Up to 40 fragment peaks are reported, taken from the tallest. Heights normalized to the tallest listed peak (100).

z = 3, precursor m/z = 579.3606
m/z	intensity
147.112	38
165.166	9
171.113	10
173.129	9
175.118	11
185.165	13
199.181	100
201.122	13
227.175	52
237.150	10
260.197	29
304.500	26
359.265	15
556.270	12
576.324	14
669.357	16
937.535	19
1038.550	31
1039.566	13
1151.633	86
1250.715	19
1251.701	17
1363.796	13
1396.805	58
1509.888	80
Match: ILISLRPQELVDVIK
Reliability: 0.90
Formula: C80H142N20O22 | Calculated monoisotopic mass: 1735.0608 Da | Error: -0.5 ppm | Matched intensity: 55% | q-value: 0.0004 | Source protein: Inositol 1,4,5-trisphosphate-gated calcium channel ITPR3 (ITPR3, Q14573) | Location: 2016-2030 | Species: Homo sapiens | Precursor neutral mass: 1735.060 Da
Fragment assignments: 147.112: y1, 260.197: y2, 359.265: y3, 1396.805: y12, 1509.888: y13, 227.175: b2, 199.181: a2, 173.129: int IS-CO, 201.122: int IS

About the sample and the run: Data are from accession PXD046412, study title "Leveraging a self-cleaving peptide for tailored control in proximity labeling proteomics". Source organism: Homo sapiens. The sample: material: cells; extract: streptavidin pull-down of biotinylated proteins. The sample was digested using trypsin. The peptides were measured on Q Exactive HF. Fragments with a clear isotope pattern were recalculated as singly charged ions.